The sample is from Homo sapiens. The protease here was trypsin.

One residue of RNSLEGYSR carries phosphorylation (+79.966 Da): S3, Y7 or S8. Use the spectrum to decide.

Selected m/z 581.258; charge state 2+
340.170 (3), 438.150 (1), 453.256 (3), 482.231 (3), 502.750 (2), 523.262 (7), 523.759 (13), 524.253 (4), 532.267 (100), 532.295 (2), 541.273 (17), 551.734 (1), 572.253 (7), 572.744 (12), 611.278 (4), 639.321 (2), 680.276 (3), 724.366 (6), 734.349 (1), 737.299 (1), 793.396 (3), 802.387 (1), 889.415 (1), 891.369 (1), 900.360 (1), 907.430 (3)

With the modification on S3 there is a fit to y5 at 611.278, b5 at 680.276 and y6 at 724.366; with it on Y7 there is not. It is S3, and not S8, that fits y5 at 611.278, b5 at 680.276 and y6 at 724.366. The modification is assigned to S3: RNS[Phospho]LEGYSR.

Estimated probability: 99%
Annotated peaks: 482.23 y4, 611.28 y5, 724.37 y6, 891.37 y7, 438.15 b3, 680.28 b5, 737.30 b6, 900.36 b7, 907.43 y8-H3PO4, 340.17 b3-H3PO4, 453.26 b4-H3PO4, 639.32 b6-H3PO4, 802.39 b7-H3PO4, 889.42 b8-H3PO4, 532.27 parent-H3PO4++, 572.25 parent-H2O++, 572.74 parent-NH3++